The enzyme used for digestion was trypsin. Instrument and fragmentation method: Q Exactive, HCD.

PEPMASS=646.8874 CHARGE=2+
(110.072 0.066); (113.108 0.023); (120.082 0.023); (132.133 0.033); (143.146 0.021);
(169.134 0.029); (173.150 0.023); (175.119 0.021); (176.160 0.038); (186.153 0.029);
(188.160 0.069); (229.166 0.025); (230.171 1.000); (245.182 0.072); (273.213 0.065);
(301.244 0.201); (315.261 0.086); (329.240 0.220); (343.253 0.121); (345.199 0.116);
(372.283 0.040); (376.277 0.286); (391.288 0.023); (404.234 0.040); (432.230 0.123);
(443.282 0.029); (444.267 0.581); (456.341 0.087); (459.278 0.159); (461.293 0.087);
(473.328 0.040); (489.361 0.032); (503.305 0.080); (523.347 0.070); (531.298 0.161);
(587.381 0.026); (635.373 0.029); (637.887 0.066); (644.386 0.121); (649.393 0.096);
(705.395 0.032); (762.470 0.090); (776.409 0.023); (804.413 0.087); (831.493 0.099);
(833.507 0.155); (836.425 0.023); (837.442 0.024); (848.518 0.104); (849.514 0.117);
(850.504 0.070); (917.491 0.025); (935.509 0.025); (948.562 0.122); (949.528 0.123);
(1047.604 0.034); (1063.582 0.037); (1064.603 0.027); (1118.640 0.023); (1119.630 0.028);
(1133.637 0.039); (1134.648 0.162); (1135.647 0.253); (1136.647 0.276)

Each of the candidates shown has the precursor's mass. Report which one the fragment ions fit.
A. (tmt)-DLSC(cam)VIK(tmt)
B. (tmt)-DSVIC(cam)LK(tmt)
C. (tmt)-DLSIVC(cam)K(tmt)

Answer: B

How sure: confident
Explained peaks: cleaved tag = 230.171, b1 = 345.199, y1 = 376.277, a2 = 404.234, b2 = 432.230, y2 = 489.361, a3 = 503.305, b3 = 531.298, p-H2O^2 = 637.887, b4 = 644.386, y3 = 649.393, y4 = 762.470, b5 = 804.413, b6 = 917.491